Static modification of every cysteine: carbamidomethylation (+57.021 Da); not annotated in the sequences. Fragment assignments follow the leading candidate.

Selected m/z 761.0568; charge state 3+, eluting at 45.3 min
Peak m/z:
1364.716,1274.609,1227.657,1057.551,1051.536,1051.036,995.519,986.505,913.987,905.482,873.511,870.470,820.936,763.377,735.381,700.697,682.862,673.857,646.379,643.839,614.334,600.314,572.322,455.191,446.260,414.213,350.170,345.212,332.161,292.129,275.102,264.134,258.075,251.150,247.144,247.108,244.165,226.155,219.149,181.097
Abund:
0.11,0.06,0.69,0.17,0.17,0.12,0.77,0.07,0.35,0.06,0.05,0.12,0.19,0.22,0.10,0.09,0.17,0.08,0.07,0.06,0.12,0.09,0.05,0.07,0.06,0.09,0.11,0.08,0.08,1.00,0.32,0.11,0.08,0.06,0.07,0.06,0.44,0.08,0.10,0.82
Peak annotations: 244.165 y2 | 345.212 y3 | 446.260 y4 | 646.379 y6 | 873.511 y9 | 1227.657 y12 | 614.334 y12^2 | 1364.716 y13 | 682.862 y13^2 | 820.936 y15^2 | 870.470 y16^2 | 913.987 y17^2 | 995.519 y18^2 | 292.129 b2 | 455.191 b3 | 226.155 y2-18 | 673.857 y13-18^2 | 986.505 y18-18^2 | 1051.036 y19-17^2 | 275.102 b2-17 | 264.134 a2 | 251.150 LH internal | 332.161 YSV-18 internal | 350.170 YSV internal | 414.213 YLH internal | 1051.536 y19-17^2 iso1
Possible peptides: {"YQYSVYLHPQEAGVSLTTPK": "99%"}
Modifications: none
Elemental formula: C105H157N25O32
Error: +2.6 ppm
Explained intensity: 73%
Bond coverage: 11 of 19
Protein match: Apolipophorin (PSYICH_LOCUS3168, A0A9P0CET2)
Residues: 2122-2141
Species: Psylliodes chrysocephalus
Precursor neutral mass: 2280.149 Da
Order taken from the database: Y1-Q2, Y6-L7, P9-E11, A12-V14, S15-L16, P19-K20

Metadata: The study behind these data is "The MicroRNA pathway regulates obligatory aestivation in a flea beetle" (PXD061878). Organism: Psylliodes chrysocephalus. Conditions of this sample: material: whole body, adult females (pool of 4). The proteins underwent trypsin digestion. Run on Q Exactive, fragmented with HCD.